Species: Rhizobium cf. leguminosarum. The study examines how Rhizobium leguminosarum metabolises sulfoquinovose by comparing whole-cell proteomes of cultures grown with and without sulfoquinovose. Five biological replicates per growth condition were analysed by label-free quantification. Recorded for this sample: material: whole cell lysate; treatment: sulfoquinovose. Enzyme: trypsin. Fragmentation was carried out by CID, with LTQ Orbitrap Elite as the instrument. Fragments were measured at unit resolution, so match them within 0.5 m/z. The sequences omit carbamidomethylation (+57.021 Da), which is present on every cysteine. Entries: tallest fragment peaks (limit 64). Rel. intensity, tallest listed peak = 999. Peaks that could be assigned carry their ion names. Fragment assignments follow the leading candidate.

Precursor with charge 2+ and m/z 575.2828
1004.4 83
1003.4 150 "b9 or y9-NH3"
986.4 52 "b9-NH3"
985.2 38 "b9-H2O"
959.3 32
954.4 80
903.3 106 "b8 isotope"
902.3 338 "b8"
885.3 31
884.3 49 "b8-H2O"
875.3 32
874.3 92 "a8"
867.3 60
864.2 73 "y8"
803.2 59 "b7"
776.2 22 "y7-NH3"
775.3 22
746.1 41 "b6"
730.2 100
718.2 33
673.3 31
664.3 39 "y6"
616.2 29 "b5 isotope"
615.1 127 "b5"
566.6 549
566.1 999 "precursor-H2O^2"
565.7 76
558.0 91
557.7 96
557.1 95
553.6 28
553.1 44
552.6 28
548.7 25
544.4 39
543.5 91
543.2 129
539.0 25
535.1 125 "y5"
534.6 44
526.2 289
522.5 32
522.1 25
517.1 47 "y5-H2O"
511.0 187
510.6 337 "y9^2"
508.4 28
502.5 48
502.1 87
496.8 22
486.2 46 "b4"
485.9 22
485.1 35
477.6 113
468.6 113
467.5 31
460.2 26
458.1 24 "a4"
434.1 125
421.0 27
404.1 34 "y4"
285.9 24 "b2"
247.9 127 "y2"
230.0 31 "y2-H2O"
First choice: ERAEEMGVTK (0.99)
Modified residues: none | Chemical formula: C46H80N14O18S | Calculated mass: 1148.5496 Da | Cleavages seen: 7 of 9 | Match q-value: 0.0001 | Neutral mass: 1148.551 Da | Order taken from the database: A3-E4, T9-K10